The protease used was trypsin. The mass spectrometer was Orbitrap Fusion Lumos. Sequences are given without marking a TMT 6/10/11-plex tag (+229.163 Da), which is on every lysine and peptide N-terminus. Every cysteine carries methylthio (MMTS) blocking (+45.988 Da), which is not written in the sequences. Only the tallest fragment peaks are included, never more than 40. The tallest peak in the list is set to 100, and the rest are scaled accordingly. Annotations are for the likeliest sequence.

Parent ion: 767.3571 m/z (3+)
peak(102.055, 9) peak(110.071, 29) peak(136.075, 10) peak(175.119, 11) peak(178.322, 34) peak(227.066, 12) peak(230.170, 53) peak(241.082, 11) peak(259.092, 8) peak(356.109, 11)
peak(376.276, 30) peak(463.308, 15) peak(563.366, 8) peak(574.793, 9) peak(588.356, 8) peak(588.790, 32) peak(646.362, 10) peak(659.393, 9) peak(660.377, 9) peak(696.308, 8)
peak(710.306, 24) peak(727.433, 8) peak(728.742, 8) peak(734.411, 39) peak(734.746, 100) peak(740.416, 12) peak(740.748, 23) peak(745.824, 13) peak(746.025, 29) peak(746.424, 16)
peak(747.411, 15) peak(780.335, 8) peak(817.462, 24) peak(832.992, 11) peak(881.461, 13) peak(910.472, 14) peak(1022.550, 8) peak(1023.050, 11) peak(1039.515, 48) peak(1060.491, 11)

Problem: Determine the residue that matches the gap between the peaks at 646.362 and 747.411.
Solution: Taking the difference yields 101.049, in agreement with threonine (T), residue mass 101.048.

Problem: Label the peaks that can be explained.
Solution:
| m/z | ion |
|---|---|
| 376.276 | y1 +K |
| 881.461 | y6 |
| 646.362 | b4 |
| 747.411 | b5 +T |
| 910.472 | b6 +Y |
| 1039.515 | b7 +E |
| 588.790 | b8^2+ +H |
| 710.306 | b9^2+ +Y(+79.97) |
| 745.824 | b10^2+ +A |
| 588.356 | y3-CH4SO |
| 659.393 | y4-CH4SO |
| 746.424 | y5-CH4SO |
| 817.462 | y6-CH4SO |
| 1060.491 | y7-CH4SO |
| 780.335 | b11-H2O^2+ |
| 746.025 | p-CH4SO^3+ |
| 102.055 | imm(E) |
| 110.071 | imm(H) |
| 136.075 | imm(Y) |
| 230.170 | intact tag |

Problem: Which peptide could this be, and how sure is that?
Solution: ESLSTYEHY(+79.97)ASAEM(+15.99)K
Estimated confidence: very high

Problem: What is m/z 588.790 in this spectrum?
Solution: The m/z 588.790 peak is b8^2+, meaning the first 8 residues (ESLSTYEH), charge 2+.